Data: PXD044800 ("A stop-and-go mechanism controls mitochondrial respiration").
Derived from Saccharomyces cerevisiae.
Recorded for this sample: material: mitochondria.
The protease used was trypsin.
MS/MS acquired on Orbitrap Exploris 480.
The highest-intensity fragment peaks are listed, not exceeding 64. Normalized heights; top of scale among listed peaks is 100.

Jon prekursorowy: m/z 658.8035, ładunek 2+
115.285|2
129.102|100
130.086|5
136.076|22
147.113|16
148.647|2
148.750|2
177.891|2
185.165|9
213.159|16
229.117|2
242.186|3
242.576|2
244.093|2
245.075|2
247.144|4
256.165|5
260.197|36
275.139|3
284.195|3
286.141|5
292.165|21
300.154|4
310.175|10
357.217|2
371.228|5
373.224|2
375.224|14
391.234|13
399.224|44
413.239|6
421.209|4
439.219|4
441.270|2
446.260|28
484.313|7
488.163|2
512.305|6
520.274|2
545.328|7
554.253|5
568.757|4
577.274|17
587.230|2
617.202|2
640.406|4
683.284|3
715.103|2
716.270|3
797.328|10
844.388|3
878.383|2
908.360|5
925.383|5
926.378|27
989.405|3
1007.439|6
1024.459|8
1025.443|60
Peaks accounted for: 147.113 = y1, 310.175 = y2, 439.219 = y3, 554.253 = y4, 683.284 = y5, 797.328 = y6, 926.378 = y7, 1025.443 = y8, 577.274 = y9 2+, 292.165 = b2, 391.234 = b3, 520.274 = b4, 878.383 = b7, 1007.439 = b8, 129.102 = y1-H2O, 130.086 = y1-NH3, 421.209 = y3-H2O, 908.360 = y7-H2O, 568.757 = y9-NH3 2+, 275.139 = b2-NH3, 373.224 = b3-H2O, 989.405 = b8-H2O, 229.117 = internal VE, 244.093 = internal EN, 245.075 = internal ED, 488.163 = internal ENED, 136.076 = Y immonium
Plausible peptides:
1. YKVENEDQ[Deamidated]YK (prob. 99%)
Elemental formula: C58H85N13O22 | Mass error: -0.6 ppm | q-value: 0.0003 | Protein: Cytochrome c oxidase subunit 6, mitochondrial (COX6, P00427) | Position in protein: 113-122 | Taxon: Saccharomyces cerevisiae | Neutral mass: 1315.592 Da